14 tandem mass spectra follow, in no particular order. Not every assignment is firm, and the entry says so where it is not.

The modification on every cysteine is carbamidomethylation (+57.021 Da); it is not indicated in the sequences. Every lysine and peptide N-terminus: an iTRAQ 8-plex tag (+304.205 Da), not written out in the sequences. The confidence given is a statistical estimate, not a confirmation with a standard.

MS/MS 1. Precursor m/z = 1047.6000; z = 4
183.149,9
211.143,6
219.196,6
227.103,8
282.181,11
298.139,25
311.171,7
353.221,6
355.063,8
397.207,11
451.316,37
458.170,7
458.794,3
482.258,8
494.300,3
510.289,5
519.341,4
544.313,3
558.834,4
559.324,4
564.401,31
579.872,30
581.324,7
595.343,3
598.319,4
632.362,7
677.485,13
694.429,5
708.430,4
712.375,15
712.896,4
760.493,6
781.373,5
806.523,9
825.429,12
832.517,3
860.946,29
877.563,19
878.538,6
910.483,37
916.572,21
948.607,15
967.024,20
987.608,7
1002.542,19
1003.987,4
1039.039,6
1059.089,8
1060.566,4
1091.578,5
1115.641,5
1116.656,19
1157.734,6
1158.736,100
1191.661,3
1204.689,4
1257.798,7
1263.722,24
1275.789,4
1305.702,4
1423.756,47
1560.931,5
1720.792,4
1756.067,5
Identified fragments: 183.149 [int(PI-28)]; 211.143 [int(PI)]; 227.103 [int(PE)]; 282.181 [int(PIA)]; 298.139 [int(PEA)]; 311.171 [int(NPV)]; 397.207 [int(PEAV)]; 451.316 [y1]; 458.170 [int(CPEA)]; 482.258 [int(PIAAE)]; 510.289 [int(PEAVI)]; 519.341 [b2]; 564.401 [y2]; 579.872 [y8^2+]; 581.324 [int(PEAVIA)]; 595.343 [int(PIAAEI)]; 598.319 [int(PVNSTV)]; 677.485 [y3]; 760.493 [b4]; 806.523 [y4]; 877.563 [y5]; 878.538 [y14^2+]; 916.572 [b6]; 948.607 [y6]; 987.608 [b7]; 1116.656 [b8]; 1158.736 [y8]; 1257.798 [y9]; 1263.722 [b9]; 1423.756 [b10]; 1756.067 [y14]
Ranked matches:
1. TLIQGVAEFCPEAVIAIISNPVNSTVPIAAEILK picked at isotope +1, 75%
2. TLIQGVAEFCPEAVIAIISN(deam)PVNSTVPIAAEILK, 10%
Either deamidation, or the instrument picked a heavier isotope.

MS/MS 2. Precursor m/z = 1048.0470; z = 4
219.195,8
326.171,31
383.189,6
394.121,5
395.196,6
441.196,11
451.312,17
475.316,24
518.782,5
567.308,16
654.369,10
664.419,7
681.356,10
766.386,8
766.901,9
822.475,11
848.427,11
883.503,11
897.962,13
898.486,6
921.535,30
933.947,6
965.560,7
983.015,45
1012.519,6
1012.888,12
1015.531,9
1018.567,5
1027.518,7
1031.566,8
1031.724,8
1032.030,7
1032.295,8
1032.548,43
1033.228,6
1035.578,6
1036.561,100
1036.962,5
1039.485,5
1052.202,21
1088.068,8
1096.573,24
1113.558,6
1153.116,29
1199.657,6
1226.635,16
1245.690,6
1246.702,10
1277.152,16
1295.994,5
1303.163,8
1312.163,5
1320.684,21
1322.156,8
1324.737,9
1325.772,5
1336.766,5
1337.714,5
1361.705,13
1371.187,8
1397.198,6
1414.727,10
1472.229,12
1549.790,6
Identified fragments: 326.171 [int(DPL)]; 383.189 [int(AVDP)]; 441.196 [int(DPLD)]; 451.312 [y1]; 475.316 [b2]; 664.419 [y3]; 822.475 [b5]; 848.427 [y12^2+]; 897.962 [y13^2+]; 921.535 [b6]; 965.560 [y6]; 983.015 [y15^2+]; 1018.567 [b7-18]; 1032.548 [y16^2+]; 1036.561 [b7]; 1088.068 [y17-17^2+]; 1096.573 [y17^2+]; 1153.116 [y18^2+]; 1199.657 [y8]; 1226.635 [y19^2+]; 1246.702 [b9]; 1277.152 [y20^2+]; 1312.163 [y21-17^2+]; 1320.684 [y21^2+]; 1361.705 [b10]; 1371.187 [y22^2+]; 1414.727 [y23^2+]; 1472.229 [y24^2+]; 1549.790 [b12]
Ranked matches:
1. GIYP(ox)AVDPLDSTSTM(ox)LQVGIVTEEHYATAENVK, 60%

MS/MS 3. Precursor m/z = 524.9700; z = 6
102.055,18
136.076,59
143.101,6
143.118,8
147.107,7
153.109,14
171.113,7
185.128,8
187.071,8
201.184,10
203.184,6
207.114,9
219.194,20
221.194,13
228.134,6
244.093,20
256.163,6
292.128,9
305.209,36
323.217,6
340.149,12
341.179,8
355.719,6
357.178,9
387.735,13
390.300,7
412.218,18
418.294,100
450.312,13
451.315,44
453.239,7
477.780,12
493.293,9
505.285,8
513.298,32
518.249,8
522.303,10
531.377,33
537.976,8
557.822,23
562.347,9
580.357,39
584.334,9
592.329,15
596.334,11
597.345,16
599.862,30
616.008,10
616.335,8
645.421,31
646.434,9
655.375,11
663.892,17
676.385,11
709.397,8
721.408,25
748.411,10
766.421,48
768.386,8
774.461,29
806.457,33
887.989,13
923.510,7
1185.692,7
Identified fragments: 102.055 [immonium E]; 136.076 [immonium Y]; 143.118 [int(GL-28)]; 171.113 [int(GL)]; 185.128 [int(AI)]; 187.071 [int(GE)]; 228.134 [int(IN)]; 244.093 [int(NE)]; 256.163 [int(AAI)]; 292.128 [int(AYG)]; 305.209 [intact tag]; 341.179 [int(PTAA)]; 357.178 [int(INE)]; 390.300 [a1]; 412.218 [int(PTAAA)]; 418.294 [b1]; 451.315 [y1]; 531.377 [b2]; 537.976 [y9^3+]; 562.347 [y2-18]; 580.357 [y2]; 592.329 [y10^3+]; 599.862 [y5^2+]; 616.008 [y11^3+]; 645.421 [b3]; 655.375 [y6-17^2+]; 663.892 [y6^2+]; 676.385 [int(DQK)]; 709.397 [y3]; 721.408 [y7^2+]; 748.411 [y4-18]; 766.421 [y4]; 774.461 [b4]; 806.457 [y9^2+]; 887.989 [y10^2+]; 923.510 [y11^2+]
Ranked matches:
1. IINEPTAAAIAYGLDQKGEEK picked at isotope +1, 99%
Formula: C119[13C]21H231N34[15N]3O43; Intensity explained: 71%

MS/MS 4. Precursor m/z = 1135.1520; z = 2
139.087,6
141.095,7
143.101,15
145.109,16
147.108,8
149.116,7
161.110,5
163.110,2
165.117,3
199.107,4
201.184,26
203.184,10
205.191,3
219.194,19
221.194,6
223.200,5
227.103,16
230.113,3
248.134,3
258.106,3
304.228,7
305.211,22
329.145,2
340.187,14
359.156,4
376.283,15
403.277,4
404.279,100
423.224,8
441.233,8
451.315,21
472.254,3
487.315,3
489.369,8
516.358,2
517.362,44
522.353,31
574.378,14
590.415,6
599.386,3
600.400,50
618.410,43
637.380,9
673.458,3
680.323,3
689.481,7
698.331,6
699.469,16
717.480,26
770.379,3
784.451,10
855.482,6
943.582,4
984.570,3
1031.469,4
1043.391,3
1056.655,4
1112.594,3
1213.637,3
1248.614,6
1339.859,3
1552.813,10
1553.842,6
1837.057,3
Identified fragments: 199.107 [int(PE-28)]; 227.103 [int(PE)]; 230.113 [int(TQ)]; 258.106 [int(QQ(deam))]; 305.211 [intact tag]; 329.145 [int(QQ(deam)A)]; 340.187 [int(PEL)]; 359.156 [int(TQQ(deam))]; 376.283 [a1]; 404.279 [b1]; 441.233 [int(PELT)]; 451.315 [y1]; 489.369 [a2]; 517.362 [b2]; 522.353 [y2]; 590.415 [a3]; 600.400 [b3-18]; 618.410 [b3]; 637.380 [y3]; 689.481 [a4]; 698.331 [int(PELTQQ(deam))]; 699.469 [b4-18]; 717.480 [b4]; 784.451 [y4]; 855.482 [y5]; 943.582 [b6]; 1056.655 [b7]; 1112.594 [y7]; 1213.637 [y8]; 1552.813 [y11]
Ranked matches:
1. VLTVPELTQQ(deam)AFDAK, 55%
2. VLTVPELTQ(deam)QAFDAK, 45%
Positional isomers that this scan does not fully resolve.

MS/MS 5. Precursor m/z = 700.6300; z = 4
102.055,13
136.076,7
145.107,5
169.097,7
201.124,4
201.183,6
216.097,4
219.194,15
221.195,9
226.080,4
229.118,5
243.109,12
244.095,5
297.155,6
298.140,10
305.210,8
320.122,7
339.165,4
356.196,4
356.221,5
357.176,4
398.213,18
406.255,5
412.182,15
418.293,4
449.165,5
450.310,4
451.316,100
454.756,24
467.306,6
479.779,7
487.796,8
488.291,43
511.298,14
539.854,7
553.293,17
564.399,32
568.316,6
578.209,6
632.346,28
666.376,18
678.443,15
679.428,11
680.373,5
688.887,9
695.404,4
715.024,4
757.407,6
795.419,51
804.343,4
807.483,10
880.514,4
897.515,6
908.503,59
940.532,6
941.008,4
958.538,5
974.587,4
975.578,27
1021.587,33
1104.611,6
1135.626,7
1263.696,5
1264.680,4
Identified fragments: 102.055 [immonium E]; 169.097 [int(PA)]; 201.124 [int(LD-28)]; 229.118 [int(LD)]; 243.109 [int(NQ)]; 298.140 [int(EPA)]; 305.210 [intact tag]; 320.122 [int(DGF)]; 357.176 [int(QLD)]; 406.255 [b1]; 412.182 [int(PAQ(deam)N)]; 449.165 [int(DGFE)]; 451.316 [y1]; 479.779 [y6-17^2+]; 488.291 [y6^2+]; 553.293 [b2]; 564.399 [y2]; 666.376 [b3]; 678.443 [y3]; 795.419 [b4]; 807.483 [y4]; 908.503 [b5]; 958.538 [y6-17]; 975.578 [y6]; 1021.587 [b6]; 1104.611 [y7]; 1135.626 [b7]; 1263.696 [b8]
Ranked matches:
1. TM(ox)LELLNQLDGFEPAQ(deam)NIK, 80%
2. TM(ox)LELLNQLDGFEPAQN(deam)IK, 20%
Positional isomers that this scan does not fully resolve.

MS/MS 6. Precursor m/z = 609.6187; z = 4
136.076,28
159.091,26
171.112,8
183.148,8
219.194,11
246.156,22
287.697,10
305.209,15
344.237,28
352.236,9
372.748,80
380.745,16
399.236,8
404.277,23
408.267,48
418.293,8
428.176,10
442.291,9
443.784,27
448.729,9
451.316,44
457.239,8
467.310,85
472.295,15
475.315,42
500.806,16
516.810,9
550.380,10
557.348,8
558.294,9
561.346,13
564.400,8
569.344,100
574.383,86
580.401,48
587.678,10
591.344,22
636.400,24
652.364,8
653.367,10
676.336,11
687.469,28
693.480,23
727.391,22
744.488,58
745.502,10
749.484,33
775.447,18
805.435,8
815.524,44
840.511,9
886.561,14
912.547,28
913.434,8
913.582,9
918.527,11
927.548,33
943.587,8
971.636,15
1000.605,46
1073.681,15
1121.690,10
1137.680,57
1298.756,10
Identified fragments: 171.112 [int(AV)]; 305.209 [intact tag]; 404.277 [b1]; 451.316 [y1]; 475.315 [b2]; 564.400 [y2]; 569.344 [y7^2+]; 574.383 [b3]; 653.367 [y9-17^2+]; 687.469 [b4]; 744.488 [b5]; 775.447 [y12^2+]; 815.524 [b6]; 840.511 [y4]; 886.561 [b7]; 927.548 [y5]; 943.587 [b8]; 1000.605 [b9]; 1137.680 [y7]; 1298.756 [b12]
Ranked matches:
1. VAVLGAAGGIGQPLSM(diox)LLK, 90%
Formula: C95[13C]14H191N27[15N]2O30S; Intensity explained: 44%

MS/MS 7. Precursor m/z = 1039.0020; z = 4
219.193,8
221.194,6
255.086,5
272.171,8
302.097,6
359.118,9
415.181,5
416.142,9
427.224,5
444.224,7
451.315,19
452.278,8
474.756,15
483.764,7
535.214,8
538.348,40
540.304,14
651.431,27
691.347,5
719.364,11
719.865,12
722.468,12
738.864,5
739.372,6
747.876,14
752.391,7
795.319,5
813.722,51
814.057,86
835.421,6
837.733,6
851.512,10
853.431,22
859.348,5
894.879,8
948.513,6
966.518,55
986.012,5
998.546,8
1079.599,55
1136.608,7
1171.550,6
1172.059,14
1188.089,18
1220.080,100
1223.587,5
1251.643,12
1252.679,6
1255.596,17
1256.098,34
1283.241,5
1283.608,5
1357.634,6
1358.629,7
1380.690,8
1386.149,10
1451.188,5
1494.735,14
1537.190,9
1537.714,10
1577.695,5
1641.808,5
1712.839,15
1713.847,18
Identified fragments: 302.097 [int(GDE)]; 359.118 [int(GDEG)]; 415.181 [int(IGDE)]; 451.315 [y1]; 452.278 [b1]; 538.348 [y2]; 651.431 [y3]; 722.468 [y4]; 752.391 [b5]; 813.722 [y18^3+]; 814.057 [y18^3+ 13C]; 835.421 [b6-18]; 851.512 [y5]; 853.431 [b6]; 948.513 [b7-18]; 966.518 [b7]; 998.546 [y6]; 1079.599 [b8]; 1136.608 [b9]; 1171.550 [y17^2+]; 1172.059 [y17^2+ 13C]; 1220.080 [y18^2+]; 1251.643 [b10]; 1255.596 [y19^2+]; 1256.098 [y19^2+ 13C]; 1357.634 [y21^2+]; 1380.690 [b11]; 1386.149 [y22^2+]; 1494.735 [b13]; 1641.808 [b14]; 1712.839 [b15]; 1713.847 [b15 13C]
Ranked matches:
1. FGGDATLIGDEGGFAPPCDNREGCELIM(ox)EAISK picked at isotope +2, 98%
Formula: C163[13C]14H280N46[15N]2O60S3; Intensity explained: 74%

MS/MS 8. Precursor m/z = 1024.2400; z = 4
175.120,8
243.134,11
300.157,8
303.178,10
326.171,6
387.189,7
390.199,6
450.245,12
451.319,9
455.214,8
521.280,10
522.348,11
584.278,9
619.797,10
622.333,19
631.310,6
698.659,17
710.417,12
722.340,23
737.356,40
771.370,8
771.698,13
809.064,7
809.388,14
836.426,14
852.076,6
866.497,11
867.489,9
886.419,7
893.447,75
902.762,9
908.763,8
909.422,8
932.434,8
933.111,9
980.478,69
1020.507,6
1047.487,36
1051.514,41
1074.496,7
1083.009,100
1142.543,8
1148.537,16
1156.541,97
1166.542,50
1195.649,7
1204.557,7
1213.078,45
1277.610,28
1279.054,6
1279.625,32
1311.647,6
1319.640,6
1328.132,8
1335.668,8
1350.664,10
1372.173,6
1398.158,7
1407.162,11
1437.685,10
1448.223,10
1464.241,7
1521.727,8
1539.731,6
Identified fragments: 175.120 [y1]; 243.134 [int(IE)]; 300.157 [int(ALD)]; 303.178 [y2]; 387.189 [int(SALD)]; 390.199 [int(FIE)]; 450.245 [y3]; 521.280 [y4]; 622.333 [y5]; 631.310 [y12-18^2+]; 737.356 [y6]; 836.426 [y7]; 893.447 [y8]; 980.478 [y9]; 1020.507 [b7]; 1047.487 [b16^2+]; 1051.514 [y10]; 1074.496 [b17-17^2+]; 1083.009 [b17^2+]; 1148.537 [y11-18]; 1156.541 [b18^2+]; 1166.542 [y11]; 1213.078 [b19^2+]; 1277.610 [b20^2+]; 1279.625 [y12]; 1328.132 [b21^2+]; 1350.664 [y13]; 1398.158 [b23-18^2+]; 1407.162 [b23^2+]; 1437.685 [y14]; 1521.727 [y15-17]
Ranked matches:
1. AVETDEAM(ox)AFSEQHNLAFIETSALDASGVDTAFQR picked at isotope +2, 99%
Formula: C169[13C]7H271N46[15N]O63S; Intensity explained: 73%

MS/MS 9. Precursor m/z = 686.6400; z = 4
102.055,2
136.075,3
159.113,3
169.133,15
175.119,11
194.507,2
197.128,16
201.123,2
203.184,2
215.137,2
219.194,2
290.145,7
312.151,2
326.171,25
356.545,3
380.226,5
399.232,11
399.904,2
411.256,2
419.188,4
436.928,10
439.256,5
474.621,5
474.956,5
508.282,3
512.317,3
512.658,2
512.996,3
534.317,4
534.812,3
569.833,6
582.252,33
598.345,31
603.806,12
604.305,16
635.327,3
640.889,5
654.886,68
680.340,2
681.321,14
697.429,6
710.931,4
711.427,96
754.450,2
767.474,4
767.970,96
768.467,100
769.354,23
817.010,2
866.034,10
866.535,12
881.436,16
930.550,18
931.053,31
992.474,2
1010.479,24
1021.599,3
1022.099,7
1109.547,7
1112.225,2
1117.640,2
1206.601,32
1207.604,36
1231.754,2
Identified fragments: 102.055 [immonium E]; 136.075 [immonium Y]; 169.133 [int(PV-28)]; 175.119 [y1]; 197.128 [int(PV)]; 201.123 [int(IS)]; 290.145 [y2]; 326.171 [int(PVE)]; 419.188 [y3]; 439.256 [int(IPVE)]; 534.317 [b4^2+]; 569.833 [b5^2+]; 582.252 [y4]; 598.345 [b6^2+]; 603.806 [y10^2+]; 604.305 [y10^2+ 13C]; 635.327 [b3]; 654.886 [b7^2+]; 681.321 [y5]; 711.427 [b8^2+]; 767.970 [b9^2+]; 768.467 [b9^2+ 13C]; 866.034 [b11^2+]; 866.535 [b11^2+ 13C]; 881.436 [y7]; 930.550 [b12^2+]; 931.053 [b12^2+ 13C]; 992.474 [y8-18]; 1010.479 [y8]; 1021.599 [b14-18^2+]; 1022.099 [b14-17^2+]; 1109.547 [y9]; 1206.601 [y10]; 1207.604 [y10 13C]
Ranked matches:
1. TNDKAGLIIPVEISVYEDR picked at isotope +3, 99%
Formula: C108[13C]14H202N30[15N]2O38; Intensity explained: 86%

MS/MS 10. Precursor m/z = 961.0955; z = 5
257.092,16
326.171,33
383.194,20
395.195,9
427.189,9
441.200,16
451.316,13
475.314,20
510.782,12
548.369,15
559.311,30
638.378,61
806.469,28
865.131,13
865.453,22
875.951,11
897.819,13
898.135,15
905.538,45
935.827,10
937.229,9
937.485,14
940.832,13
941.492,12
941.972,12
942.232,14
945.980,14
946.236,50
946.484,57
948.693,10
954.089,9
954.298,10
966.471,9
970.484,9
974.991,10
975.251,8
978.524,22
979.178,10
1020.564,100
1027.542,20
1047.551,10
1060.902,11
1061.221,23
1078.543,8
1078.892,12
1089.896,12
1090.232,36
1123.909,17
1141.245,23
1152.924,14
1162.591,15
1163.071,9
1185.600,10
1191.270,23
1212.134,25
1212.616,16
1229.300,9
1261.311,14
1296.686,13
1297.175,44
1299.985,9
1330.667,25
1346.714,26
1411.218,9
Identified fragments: 326.171 [int(DPL)]; 383.194 [int(PAVD)]; 441.200 [int(DPLD)]; 475.314 [b2]; 638.378 [b3]; 806.469 [b5]; 865.131 [y20^3+]; 898.135 [y21^3+]; 905.538 [b6]; 940.832 [y22^3+]; 978.524 [y23^3+]; 1020.564 [b7]; 1027.542 [y24^3+]; 1047.551 [y15^2+]; 1061.221 [y25^3+]; 1090.232 [y26^3+]; 1123.909 [y27^3+]; 1152.924 [y28^3+]; 1162.591 [y17^2+]; 1191.270 [y29^3+]; 1212.134 [y18^2+]; 1261.311 [y31^3+]; 1297.175 [y20^2+]; 1346.714 [y21^2+]
Ranked matches:
1. GIYPAVDPLDSTSTM(ox)LQVGIVTEEHYATAENVKETLQ(deam)R, 45%
2. GIYPAVDPLDSTSTM(ox)LQVGIVTEEHYATAEN(deam)VKETLQR, 30%
Positional isomers that this scan does not fully resolve.

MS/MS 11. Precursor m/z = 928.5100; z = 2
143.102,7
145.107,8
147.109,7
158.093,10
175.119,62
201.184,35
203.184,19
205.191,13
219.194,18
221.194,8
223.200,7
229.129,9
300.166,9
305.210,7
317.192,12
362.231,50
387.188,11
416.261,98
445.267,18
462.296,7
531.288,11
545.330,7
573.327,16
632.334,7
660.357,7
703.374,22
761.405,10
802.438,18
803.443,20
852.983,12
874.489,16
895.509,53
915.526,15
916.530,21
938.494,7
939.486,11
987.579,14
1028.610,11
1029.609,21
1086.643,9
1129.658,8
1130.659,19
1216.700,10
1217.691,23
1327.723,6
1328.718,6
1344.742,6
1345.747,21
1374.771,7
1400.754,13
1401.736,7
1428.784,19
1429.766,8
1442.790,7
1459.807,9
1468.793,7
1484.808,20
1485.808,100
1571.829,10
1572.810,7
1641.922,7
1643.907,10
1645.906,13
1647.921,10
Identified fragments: 158.093 [y1-17]; 175.119 [y1]; 229.129 [y2-17]; 300.166 [y3-17]; 305.210 [intact tag]; 317.192 [y3]; 362.231 [b1]; 387.188 [int(VATD)]; 416.261 [y4]; 531.288 [y5]; 573.327 [b3-64]; 632.334 [y6]; 660.357 [b4-64]; 703.374 [y7]; 761.405 [b5-64]; 802.438 [y8]; 803.443 [y8 13C]; 874.489 [b6-64]; 915.526 [y9]; 916.530 [y9 13C]; 938.494 [b6]; 987.579 [b7-64]; 1028.610 [y10]; 1029.609 [y10 13C]; 1086.643 [b8-64]; 1129.658 [y11]; 1130.659 [y11 13C]; 1216.700 [y12]; 1327.723 [y13-17]; 1328.718 [y13-17 13C]; 1344.742 [y13]; 1345.747 [y13 13C]
Ranked matches:
1. GM(ox)QSTLLVATDVAAR picked at isotope +3, 98%
Formula: C71[13C]7H137N22[15N]O26S; Intensity explained: 53%

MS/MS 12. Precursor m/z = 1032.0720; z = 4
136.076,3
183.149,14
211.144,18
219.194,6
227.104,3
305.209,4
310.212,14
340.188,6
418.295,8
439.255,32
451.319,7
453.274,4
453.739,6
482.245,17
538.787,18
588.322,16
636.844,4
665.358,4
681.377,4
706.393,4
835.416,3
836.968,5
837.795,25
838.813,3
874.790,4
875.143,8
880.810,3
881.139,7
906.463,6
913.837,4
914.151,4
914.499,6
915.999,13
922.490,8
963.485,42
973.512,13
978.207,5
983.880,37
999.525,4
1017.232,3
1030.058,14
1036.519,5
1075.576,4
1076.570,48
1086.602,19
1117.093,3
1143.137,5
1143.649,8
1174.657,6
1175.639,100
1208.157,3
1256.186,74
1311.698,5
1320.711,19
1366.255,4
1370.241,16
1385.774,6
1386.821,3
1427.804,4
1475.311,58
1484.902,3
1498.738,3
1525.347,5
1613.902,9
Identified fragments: 183.149 [int(PI-28)]; 211.144 [int(PI)]; 227.104 [int(EP)]; 310.212 [int(LVP)]; 340.188 [int(PEI)]; 418.295 [b1]; 439.255 [int(PIVE)]; 681.377 [int(PEILID)]; 706.393 [b3]; 836.968 [y12^2+]; 837.795 [y20^3+]; 880.810 [y21^3+]; 881.139 [y21^3+ 13C]; 906.463 [b5]; 913.837 [y22^3+]; 915.999 [y14^2+]; 963.485 [b6]; 973.512 [y15^2+]; 983.880 [y24^3+]; 1030.058 [y16^2+]; 1076.570 [b7]; 1086.602 [y17^2+]; 1143.137 [y18^2+]; 1175.639 [b8]; 1256.186 [y20^2+]; 1311.698 [y21-18^2+]; 1320.711 [y21^2+]; 1370.241 [y22^2+]; 1385.774 [b10]; 1475.311 [y24^2+]; 1613.902 [b12]
Ranked matches:
1. ICQEAGLVPIVEPEILIDGTHDLATTAKVQER picked at isotope +1, 99%
Formula: C167[13C]14H303N47[15N]2O57S; Intensity explained: 77%

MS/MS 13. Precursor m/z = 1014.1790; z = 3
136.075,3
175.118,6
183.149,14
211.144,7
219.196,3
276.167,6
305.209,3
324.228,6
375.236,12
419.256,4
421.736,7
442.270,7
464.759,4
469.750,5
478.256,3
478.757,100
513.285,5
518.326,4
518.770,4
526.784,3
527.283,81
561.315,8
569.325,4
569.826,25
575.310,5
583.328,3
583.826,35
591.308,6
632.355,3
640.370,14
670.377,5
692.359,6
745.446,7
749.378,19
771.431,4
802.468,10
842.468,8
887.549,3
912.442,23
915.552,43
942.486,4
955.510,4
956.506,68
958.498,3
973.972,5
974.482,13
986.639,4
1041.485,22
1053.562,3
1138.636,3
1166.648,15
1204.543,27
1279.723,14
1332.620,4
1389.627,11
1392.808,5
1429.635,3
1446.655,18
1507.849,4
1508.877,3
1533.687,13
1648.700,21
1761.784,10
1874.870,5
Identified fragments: 136.075 [immonium Y]; 175.118 [y1]; 183.149 [int(PI-28)]; 211.144 [int(PI)]; 276.167 [y2]; 324.228 [int(PIL)]; 375.236 [y3]; 421.736 [b5^2+]; 442.270 [b1]; 469.750 [b6-18^2+]; 478.757 [b6^2+]; 518.770 [b7-17^2+]; 527.283 [b7^2+]; 575.310 [b8-17^2+]; 583.826 [b8^2+]; 591.308 [y5]; 640.370 [b9^2+]; 670.377 [b3]; 692.359 [y6]; 749.378 [y7]; 771.431 [b4]; 842.468 [b5]; 912.442 [y8]; 956.506 [b6]; 1041.485 [y9]; 1053.562 [b7]; 1166.648 [b8]; 1204.543 [y10]; 1279.723 [b9]; 1332.620 [y11]; 1389.627 [y12]; 1392.808 [b10]; 1429.635 [y13-17]; 1446.655 [y13]; 1507.849 [b11]; 1533.687 [y14]; 1648.700 [y15]; 1761.784 [y16]; 1874.870 [y17]
Ranked matches:
1. HLDTANPILIDSGGQYEYGTTDVTR, 75%

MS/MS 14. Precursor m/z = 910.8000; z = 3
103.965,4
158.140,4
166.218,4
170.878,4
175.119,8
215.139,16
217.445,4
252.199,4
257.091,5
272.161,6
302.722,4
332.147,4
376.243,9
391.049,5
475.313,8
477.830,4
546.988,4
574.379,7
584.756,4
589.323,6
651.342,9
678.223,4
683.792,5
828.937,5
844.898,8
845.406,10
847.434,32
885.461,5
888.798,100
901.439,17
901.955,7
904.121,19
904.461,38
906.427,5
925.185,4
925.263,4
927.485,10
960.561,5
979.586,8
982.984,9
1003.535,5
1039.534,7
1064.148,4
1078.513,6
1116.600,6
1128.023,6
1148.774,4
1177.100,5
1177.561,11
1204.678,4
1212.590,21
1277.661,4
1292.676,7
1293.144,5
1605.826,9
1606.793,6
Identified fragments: 175.119 [y1]; 272.161 [int(ALS)]; 376.243 [b1]; 475.313 [b2]; 574.379 [b3]; 589.323 [y9^2+]; 651.342 [y5]; 844.898 [b13^2+]; 845.406 [b13^2+ 13C]; 888.798 [precursor-64^3+]; 901.439 [b14^2+]; 904.121 [precursor-18^3+]; 904.461 [precursor-17^3+]; 927.485 [y7]; 982.984 [b15^2+]; 1039.534 [b16^2+]; 1277.661 [b20^2+]; 1292.676 [y10]
Ranked matches:
1. AVVGEEALSM(ox)EDHLYLSFLER picked at isotope +2, 99%
Formula: C114[13C]7H190N29[15N]O39S; Intensity explained: 54%

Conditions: The sample was obtained from Phaeodactylum tricornutum. Peptides were produced with trypsin as the protease. Acquisition was done on LTQ Orbitrap Velos.